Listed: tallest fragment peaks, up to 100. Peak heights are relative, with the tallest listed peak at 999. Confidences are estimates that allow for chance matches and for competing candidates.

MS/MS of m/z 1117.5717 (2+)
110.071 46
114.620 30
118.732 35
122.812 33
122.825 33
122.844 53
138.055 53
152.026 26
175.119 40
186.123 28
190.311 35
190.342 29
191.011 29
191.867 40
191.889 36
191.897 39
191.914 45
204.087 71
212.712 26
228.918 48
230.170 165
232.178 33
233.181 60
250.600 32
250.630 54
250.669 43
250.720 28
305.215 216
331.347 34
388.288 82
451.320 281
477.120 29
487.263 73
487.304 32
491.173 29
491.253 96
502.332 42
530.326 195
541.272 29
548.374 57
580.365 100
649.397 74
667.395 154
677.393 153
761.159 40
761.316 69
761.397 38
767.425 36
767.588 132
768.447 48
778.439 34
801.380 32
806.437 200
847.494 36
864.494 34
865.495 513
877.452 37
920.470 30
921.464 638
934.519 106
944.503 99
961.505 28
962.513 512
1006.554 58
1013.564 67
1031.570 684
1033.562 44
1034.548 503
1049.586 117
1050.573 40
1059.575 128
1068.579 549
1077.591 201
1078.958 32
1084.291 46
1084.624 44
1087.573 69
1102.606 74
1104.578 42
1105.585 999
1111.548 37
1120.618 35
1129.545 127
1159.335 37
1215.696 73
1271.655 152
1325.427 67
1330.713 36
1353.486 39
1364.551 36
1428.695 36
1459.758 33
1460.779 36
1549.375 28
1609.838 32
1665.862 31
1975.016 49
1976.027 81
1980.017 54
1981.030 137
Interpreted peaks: y1 +K[TMTpro] at 451.32 | y2 +E at 580.37 | y3 +S at 667.40 | y4 +T at 768.45 | y5 +P at 865.50 | y7 +PS[Phospho] at 1129.55 | y10 +DLA at 1428.70 | b2 +[TMTpro]-PQ at 530.33 | b3 +F at 677.39 | b4 +E at 806.44 | b5 +D at 921.46 | b6 +L at 1034.55 | b7 +A at 1105.59 | y6-H3PO4 at 934.52 | y7-H3PO4 at 1031.57 | y8-H3PO4 at 1102.61 | y9-H3PO4 at 1215.70 | y10-H3PO4 at 1330.71 | y11-H3PO4 at 1459.76 | b7-H2O at 1087.57 | b9-H3PO4 at 1271.66 | a2 at 502.33 | a3 at 649.40 | a4 at 778.44 | a6 at 1006.55 | a7 at 1077.59 | p-H3PO4++ at 1068.58 | whole tag at 305.22
Sequence: [TMTpro]-PQFEDLAPS[Phospho]PTSEK[TMTpro] (very strong)
PTMs: a TMTpro tag on the N-terminus, phosphorylation on S9 and a TMTpro tag on K14; Elemental formula: C84[13C]14H155N18[15N]4O34P; Monoisotopic mass: 2233.1165 Da; Mass error: +5.5 ppm; Intensity explained: 61%; Bonds covered: 11 of 13; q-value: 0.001; Source protein: Dystrobrevin alpha (Dtna, Q9D2N4); Position in protein: 658-671; Protein's organism: Mus musculus; Measured neutral mass: 2233.129 Da; Order not fixed by the main ion series: P1-Q2, P8-S9

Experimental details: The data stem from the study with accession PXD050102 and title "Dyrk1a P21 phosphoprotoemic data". The sample originates from Mus musculus. The sample: material: whole brain; time: postnatal day 21; extract: phosphopeptide immunoaffinity enrichment. Enzyme: trypsin. Data were collected with HCD fragmentation on Orbitrap Fusion.